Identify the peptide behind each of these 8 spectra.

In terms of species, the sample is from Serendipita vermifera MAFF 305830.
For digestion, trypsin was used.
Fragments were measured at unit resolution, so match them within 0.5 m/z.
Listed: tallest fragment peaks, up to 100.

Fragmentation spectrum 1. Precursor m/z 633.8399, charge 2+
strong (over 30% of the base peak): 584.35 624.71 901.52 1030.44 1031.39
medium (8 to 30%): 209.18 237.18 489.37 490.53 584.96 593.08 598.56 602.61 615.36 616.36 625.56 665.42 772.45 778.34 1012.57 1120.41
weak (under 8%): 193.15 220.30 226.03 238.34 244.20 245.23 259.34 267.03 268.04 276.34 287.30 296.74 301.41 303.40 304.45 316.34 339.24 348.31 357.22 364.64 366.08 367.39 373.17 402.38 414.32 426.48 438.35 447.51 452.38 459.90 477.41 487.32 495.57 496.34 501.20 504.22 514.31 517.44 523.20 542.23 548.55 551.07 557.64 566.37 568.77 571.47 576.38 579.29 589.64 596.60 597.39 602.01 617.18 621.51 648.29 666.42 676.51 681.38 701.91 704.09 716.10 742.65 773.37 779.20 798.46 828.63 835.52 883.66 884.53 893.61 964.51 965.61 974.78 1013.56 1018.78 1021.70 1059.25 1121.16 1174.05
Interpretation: VHEEGILGEGVK
Match confidence: high, 99%
Fragment assignments: 209.18: a2, 237.18: b2, 303.40: y3, 348.31: b3-H2O, 366.08: b3, 414.32: y4-H2O, 489.37: y5, 584.35: y11^2, 602.61: y6, 624.71: p-H2O^2, 665.42: b6, 666.42: b6 iso1, 772.45: y8, 773.37: y8 iso1, 778.34: b7, 779.20: b7 iso1, 901.52: y9, 964.51: b9, 965.61: b9 iso1, 1012.57: y10-H2O, 1021.70: b10, 1030.44: y10, 1031.39: y10 iso1, 1120.41: b11

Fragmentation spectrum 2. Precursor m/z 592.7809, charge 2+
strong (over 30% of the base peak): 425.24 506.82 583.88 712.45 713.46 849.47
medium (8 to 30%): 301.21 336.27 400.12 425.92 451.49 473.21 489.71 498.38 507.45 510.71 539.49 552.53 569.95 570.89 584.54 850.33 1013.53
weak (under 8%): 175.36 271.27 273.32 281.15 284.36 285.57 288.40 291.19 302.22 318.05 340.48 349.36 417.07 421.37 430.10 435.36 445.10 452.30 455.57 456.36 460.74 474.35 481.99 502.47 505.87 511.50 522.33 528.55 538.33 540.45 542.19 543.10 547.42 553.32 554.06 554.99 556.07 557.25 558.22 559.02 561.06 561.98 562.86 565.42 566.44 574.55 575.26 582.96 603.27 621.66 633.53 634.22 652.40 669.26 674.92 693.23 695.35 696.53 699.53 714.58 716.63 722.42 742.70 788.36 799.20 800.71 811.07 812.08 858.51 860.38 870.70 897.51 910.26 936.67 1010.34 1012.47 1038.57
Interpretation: TAYHC(+57.02)TYIR
Match confidence: high, 99%
Fragment assignments: 175.36: y1, 288.40: y2, 336.27: b3, 425.24: y6^2, 451.49: y3, 452.30: y3 iso1, 473.21: b4, 474.35: b4 iso1, 506.82: y7^2, 552.53: y4, 583.88: p-H2O^2, 712.45: y5, 713.46: y5 iso1, 849.47: y6, 850.33: y6 iso1, 897.51: b7, 1012.47: y7

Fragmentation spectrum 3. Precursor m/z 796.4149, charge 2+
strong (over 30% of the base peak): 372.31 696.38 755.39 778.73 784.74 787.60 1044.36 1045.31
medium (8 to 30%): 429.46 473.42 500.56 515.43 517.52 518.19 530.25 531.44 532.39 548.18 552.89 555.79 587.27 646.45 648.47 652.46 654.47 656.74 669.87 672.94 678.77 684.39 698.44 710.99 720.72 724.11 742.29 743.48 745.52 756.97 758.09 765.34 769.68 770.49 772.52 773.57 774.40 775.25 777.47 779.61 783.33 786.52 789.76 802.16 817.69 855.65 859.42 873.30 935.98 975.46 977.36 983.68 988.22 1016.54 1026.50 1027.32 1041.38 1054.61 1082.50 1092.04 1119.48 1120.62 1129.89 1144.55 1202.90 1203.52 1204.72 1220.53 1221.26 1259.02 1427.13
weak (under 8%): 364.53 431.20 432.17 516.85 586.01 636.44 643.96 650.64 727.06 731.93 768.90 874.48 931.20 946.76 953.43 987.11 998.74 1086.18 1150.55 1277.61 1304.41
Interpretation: SLTFVGNTGGANTPQK
Match confidence: high, 99%
Fragment assignments: 372.31: y3, 431.20: b4-H2O, 473.42: y4, 530.25: b5-H2O, 548.18: b5, 587.27: y5 or b6-H2O, 696.38: y14^2, 755.39: y8-NH3, 772.52: y8, 787.60: p-H2O^2, 859.42: b9-H2O, 873.30: y9, 874.48: y9 iso1, 1044.36: y11, 1045.31: y11 iso1, 1119.48: b12, 1120.62: b12 iso1, 1203.52: b13-NH3, 1204.72: b13-NH3 iso1, 1220.53: b13

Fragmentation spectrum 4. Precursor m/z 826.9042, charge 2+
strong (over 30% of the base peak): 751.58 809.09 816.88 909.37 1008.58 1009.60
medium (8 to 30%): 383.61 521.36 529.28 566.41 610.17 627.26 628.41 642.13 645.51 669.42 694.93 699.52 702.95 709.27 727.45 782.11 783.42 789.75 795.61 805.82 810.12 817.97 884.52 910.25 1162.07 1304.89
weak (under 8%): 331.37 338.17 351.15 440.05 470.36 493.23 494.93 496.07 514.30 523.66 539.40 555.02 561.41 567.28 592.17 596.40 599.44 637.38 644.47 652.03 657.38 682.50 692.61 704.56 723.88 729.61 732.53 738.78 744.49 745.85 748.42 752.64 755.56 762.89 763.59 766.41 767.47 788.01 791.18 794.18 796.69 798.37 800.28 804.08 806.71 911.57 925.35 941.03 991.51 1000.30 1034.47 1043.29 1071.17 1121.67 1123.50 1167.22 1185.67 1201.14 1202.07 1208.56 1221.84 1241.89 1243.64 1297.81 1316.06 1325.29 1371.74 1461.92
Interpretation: ASGDNSIVSANADLYR
Match confidence: high, 99%
Fragment assignments: 331.37: b4, 338.17: y2, 514.30: b6-H2O, 566.41: y4, 567.28: y4 iso1, 627.26: b7-H2O, 637.38: y5, 645.51: b7, 727.45: b8-NH3, 744.49: b8, 751.58: y6, 752.64: y6 iso1, 884.52: b10-H2O, 909.37: y8, 910.25: y8 iso1, 1008.58: y9, 1009.60: y9 iso1, 1121.67: y10, 1185.67: b13-NH3, 1297.81: b14-H2O, 1304.89: y12-H2O

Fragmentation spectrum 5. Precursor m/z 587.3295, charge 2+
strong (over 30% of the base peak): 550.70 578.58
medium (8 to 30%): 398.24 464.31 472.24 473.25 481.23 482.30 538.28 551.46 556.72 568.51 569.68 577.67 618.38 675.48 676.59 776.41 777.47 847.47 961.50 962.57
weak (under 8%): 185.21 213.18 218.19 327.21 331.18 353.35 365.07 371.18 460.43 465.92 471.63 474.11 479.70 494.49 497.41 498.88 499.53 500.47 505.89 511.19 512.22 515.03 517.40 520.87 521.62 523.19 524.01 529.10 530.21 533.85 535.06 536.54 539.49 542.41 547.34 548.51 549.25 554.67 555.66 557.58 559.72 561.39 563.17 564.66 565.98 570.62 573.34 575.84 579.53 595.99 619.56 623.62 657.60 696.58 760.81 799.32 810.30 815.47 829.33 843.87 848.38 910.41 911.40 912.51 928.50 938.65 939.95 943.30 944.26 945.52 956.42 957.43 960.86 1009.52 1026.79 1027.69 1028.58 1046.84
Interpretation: VLNATGGTEIAK
Match confidence: high, 99%
Fragment assignments: 213.18: b2, 327.21: b3, 398.24: b4, 460.43: y4, 472.24: y10-H2O^2, 481.23: b5-H2O or y10^2, 482.30: b5-NH3, 538.28: b6-H2O, 561.39: y5, 578.58: p-H2O^2, 618.38: y6, 619.56: y6 iso1, 675.48: y7, 676.59: y7 iso1, 776.41: y8, 777.47: y8 iso1, 847.47: y9, 848.38: y9 iso1, 928.50: a10, 956.42: b10, 957.43: b10 iso1, 961.50: y10, 962.57: y10 iso1, 1027.69: b11, 1028.58: b11 iso1

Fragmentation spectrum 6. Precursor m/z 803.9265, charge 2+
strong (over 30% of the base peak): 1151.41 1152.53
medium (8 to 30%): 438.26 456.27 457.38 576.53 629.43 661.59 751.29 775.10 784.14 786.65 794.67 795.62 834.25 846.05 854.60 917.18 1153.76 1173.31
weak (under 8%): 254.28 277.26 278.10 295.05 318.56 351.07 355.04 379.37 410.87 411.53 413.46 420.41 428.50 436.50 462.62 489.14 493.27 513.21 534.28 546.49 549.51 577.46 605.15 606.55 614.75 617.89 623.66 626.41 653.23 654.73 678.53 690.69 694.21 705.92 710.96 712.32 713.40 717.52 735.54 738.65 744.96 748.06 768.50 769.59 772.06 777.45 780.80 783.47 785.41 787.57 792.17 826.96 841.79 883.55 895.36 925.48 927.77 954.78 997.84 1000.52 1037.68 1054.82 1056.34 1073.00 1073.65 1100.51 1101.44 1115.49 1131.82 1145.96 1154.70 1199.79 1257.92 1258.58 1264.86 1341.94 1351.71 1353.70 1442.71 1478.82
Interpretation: APSSLPEAAASYITTK
Match confidence: high, 99%
Fragment assignments: 438.26: b5-H2O, 456.27: b5, 576.53: y11^2, 712.32: y6, 783.47: y7, 794.67: p-H2O^2, 854.60: y8, 895.36: b10, 925.48: y9, 1151.41: y11, 1258.58: b13, 1442.71: b15-H2O

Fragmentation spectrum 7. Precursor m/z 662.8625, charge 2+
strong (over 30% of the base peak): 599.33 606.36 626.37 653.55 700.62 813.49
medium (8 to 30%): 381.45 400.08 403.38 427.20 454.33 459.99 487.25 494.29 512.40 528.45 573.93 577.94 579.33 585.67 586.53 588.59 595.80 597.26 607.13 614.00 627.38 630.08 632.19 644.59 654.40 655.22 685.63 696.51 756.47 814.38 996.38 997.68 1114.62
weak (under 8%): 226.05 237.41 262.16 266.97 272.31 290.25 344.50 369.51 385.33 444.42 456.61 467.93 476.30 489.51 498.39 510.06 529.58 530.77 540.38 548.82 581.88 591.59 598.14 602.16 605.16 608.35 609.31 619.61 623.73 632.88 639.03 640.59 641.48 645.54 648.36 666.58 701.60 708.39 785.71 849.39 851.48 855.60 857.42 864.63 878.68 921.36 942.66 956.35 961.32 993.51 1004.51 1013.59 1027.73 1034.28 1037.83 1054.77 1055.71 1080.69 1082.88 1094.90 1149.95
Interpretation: IPTAELTAQAGPR
Match confidence: high, 99%
Fragment assignments: 272.31: y2, 400.08: y4, 494.29: b5-H2O, 512.40: b5, 528.45: y5, 529.58: y5 iso1, 599.33: y6, 606.36: y12^2, 653.55: p-H2O^2, 700.62: y7, 701.60: y7 iso1, 708.39: b7-H2O, 813.49: y8, 814.38: y8 iso1, 942.66: y9, 1013.59: y10, 1114.62: y11

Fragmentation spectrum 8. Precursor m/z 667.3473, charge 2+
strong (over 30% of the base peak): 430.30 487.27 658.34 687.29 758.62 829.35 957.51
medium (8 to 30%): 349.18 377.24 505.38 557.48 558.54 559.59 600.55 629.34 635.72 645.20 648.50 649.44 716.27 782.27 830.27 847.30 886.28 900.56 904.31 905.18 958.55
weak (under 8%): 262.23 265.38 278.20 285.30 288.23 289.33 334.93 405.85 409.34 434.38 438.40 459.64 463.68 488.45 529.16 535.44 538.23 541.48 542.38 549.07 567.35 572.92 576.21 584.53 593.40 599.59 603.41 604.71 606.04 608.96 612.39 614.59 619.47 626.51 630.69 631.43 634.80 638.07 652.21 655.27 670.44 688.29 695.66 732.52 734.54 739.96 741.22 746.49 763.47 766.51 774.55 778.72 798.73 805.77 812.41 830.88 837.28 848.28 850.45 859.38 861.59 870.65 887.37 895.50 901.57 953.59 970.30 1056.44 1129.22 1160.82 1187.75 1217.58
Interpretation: GYGVGAAASLGPADK
Match confidence: high, 99%
Fragment assignments: 262.23: y2, 278.20: b3, 349.18: a4, 377.24: b4, 430.30: y4, 487.27: y5, 488.45: y5 iso1, 505.38: b6, 557.48: y13^2, 576.21: b7, 600.55: y6, 629.34: b8-H2O, 658.34: p-H2O^2, 687.29: y7, 688.29: y7 iso1, 716.27: b9-H2O, 758.62: y8, 812.41: y9-NH3, 829.35: y9, 830.27: y9 iso1, 847.30: b10, 848.28: b10 iso1, 886.28: b11-H2O, 887.37: b11-H2O iso1, 900.56: y10, 901.57: y10 iso1, 904.31: b11, 905.18: b11 iso1, 957.51: y11, 958.55: y11 iso1